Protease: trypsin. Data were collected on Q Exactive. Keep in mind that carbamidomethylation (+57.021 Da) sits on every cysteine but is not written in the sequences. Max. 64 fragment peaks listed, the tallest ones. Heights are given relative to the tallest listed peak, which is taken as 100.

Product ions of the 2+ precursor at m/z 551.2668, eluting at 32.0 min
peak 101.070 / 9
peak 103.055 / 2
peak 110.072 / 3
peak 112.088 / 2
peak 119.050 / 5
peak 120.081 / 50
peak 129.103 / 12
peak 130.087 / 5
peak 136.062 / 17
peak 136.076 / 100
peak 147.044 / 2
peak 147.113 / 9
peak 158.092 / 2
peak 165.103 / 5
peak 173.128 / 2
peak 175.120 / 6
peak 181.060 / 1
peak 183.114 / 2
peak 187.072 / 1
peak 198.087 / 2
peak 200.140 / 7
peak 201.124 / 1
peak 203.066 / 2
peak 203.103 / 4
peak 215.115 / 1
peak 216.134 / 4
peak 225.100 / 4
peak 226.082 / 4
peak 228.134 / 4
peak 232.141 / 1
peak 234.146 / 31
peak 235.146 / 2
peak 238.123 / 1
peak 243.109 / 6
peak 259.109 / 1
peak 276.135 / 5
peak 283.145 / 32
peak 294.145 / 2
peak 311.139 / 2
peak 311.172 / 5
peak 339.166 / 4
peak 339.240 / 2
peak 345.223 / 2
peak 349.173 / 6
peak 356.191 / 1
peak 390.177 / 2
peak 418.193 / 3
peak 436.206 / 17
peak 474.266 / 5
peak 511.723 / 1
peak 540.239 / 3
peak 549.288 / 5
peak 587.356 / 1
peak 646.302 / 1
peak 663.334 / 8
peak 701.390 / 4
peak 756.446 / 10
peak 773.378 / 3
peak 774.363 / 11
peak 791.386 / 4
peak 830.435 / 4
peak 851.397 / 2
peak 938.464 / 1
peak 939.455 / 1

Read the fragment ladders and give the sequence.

Neutral precursor mass: 1100.519 Da, from m/z 551.2668 at charge 2+.

Reading the y ions from the C-terminus, with water plus a proton (19.018) as the start:
y1 147.113: +128.095 = K
y2 234.146: +87.033 = S
y3 349.173: +115.027 = D
y4 436.206: +87.033 = S
y5 549.288: +113.082 = L/I
y6 663.334: +114.046 = N
y7 791.386: +128.052 = Q
y8 938.464: +147.078 = F
Intact peptide (MH+) less the final y ion: 163.06 = Y

Matched peptide: YFQNISDSK. Calculated mass: 1100.514 Da. These steps cannot tell L from I.

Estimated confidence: 0.99
Assignments: 136.08 is Imm-Y, 120.08 is Imm-F, 283.15 is a2, 234.15 is y2, 436.21 is y4, 129.10 is y1-H2O, 774.36 is y7-NH3, 101.07 is Imm-Q, 147.11 is y1, 663.33 is y6, 200.14 is int NI-CO, 243.11 is int QN, 349.17 is y3, 549.29 is y5, 130.09 is y1-NH3, 276.14 is int FQ, 791.39 is y7, 216.13 is y2-H2O, 228.13 is int NI, 418.19 is y4-H2O, 773.38 is y7-H2O, 173.13 is int IS-CO, 311.14 is b2, 183.11 is int IS-H2O, 203.07 is int SD, 390.18 is int FQN, 646.30 is y6-NH3, 938.46 is y8, 356.19 is int QNI, 215.12 is int QN-CO, 201.12 is int IS